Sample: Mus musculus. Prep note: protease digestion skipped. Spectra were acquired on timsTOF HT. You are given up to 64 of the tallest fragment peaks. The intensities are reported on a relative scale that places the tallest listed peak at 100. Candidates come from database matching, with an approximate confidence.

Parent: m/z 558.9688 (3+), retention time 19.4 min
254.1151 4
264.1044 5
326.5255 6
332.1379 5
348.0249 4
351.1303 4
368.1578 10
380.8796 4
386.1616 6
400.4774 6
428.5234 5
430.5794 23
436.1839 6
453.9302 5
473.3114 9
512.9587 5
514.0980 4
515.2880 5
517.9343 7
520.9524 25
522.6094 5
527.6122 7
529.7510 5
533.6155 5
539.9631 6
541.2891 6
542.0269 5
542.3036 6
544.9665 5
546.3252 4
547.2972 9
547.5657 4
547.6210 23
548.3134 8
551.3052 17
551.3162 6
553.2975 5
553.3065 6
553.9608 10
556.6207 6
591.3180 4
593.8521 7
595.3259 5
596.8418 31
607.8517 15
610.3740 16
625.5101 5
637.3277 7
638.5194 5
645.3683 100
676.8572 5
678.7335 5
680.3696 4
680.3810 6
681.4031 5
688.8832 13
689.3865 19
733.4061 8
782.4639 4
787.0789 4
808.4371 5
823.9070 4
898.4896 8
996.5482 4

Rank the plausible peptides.
  NPSSPPVVDTAHGKVLG	near certain

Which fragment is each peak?
368.1578 (b4-H2O) | 386.1616 (b4) | 473.3114 (y5) | 520.9524 (y16³⁺) | 548.3134 (y11²⁺) | 553.2975 (precursor-NH3³⁺) | 596.8418 (y12²⁺) | 610.3740 (y6) | 645.3683 (y13²⁺) | 680.3696 (y14-NH3²⁺) | 681.4031 (y7) | 688.8832 (y14²⁺) | 689.3865 (y14²⁺+i) | 782.4639 (y8) | 996.5482 (y10)